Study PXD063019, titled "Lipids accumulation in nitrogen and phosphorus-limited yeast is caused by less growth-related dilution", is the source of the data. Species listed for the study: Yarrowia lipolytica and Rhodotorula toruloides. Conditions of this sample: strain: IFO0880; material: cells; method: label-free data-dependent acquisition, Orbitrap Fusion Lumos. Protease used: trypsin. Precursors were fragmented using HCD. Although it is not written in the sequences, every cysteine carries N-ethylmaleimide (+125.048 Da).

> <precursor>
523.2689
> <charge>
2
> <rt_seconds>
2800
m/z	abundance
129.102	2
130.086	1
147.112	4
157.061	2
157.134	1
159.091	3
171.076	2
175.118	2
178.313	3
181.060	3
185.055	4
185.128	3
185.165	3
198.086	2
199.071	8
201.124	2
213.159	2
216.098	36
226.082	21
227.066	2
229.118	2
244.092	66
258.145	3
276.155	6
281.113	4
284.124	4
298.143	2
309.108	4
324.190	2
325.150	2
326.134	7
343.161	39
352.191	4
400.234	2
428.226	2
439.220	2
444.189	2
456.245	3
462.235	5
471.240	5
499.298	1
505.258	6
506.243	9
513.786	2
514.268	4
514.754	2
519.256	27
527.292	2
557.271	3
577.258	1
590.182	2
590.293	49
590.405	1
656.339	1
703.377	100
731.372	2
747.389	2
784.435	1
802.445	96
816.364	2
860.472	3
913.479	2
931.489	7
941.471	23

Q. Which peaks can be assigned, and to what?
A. 147.112: y1 | 276.155: y2 | 462.235: y3 | 519.256: y4 | 590.293: y5 | 703.377: y6 | 352.191: y6 2+ | 802.445: y7 | 931.489: y8 | 244.092: b2 | 343.161: b3 | 456.245: b4 | 129.102: y1-H2O | 130.086: y1-NH3 | 258.145: y2-H2O | 784.435: y7-H2O | 913.479: y8-H2O | 226.082: b2-H2O | 227.066: b2-NH3 | 325.150: b3-H2O | 326.134: b3-NH3 | 439.220: b4-NH3 | 216.098: a2 | 514.268: p-H2O 2+ | 514.754: p-NH3 2+ | 157.134: internal-LA-CO | 185.128: internal-LA | 185.165: internal-VL-CO | 201.124: internal-EV-CO | 213.159: internal-VL | 229.118: internal-EV | 428.226: internal-LAGW | 444.189: internal-AGWE | 159.091: immonium W

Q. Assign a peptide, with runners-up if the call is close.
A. NEVLAGWEK (0.99)

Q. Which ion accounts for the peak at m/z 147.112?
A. It is y1 at m/z 147.112: the last residue (K), charge 1+.

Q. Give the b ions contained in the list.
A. b2, b3 and b4.

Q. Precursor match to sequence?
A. The theoretical m/z is 523.2693, which gives an error of -0.7 ppm.

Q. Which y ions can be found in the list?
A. y1, y2, y3, y4, y5, y6, y7 and y8.